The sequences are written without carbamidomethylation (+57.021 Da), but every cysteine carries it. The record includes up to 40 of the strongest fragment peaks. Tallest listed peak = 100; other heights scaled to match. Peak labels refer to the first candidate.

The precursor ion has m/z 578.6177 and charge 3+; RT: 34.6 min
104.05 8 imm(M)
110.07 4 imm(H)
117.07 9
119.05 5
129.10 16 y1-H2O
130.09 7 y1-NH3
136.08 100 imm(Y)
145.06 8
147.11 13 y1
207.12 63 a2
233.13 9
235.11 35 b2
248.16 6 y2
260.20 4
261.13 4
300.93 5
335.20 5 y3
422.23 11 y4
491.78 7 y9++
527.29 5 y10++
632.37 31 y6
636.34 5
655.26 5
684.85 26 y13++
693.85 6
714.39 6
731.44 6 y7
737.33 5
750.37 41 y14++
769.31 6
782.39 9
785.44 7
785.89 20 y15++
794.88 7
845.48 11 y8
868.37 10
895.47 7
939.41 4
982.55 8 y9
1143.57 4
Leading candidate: YAMGEEAHNVPISSTK
Match confidence: 0.99
Not ruled out: none
Modified residues: none
Share of listed intensity explained: 77%
Organism: Carnobacterium divergens
Neutral mass: 1732.831 Da
Order taken from the database: G4-E6, P11-I12

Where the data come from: Experimental condition: material: bacterial cells; medium: meat simulation medium; time: exponential growth phase. Proteins were cut into peptides with trypsin. Acquisition: HCD on Q Exactive HF-X.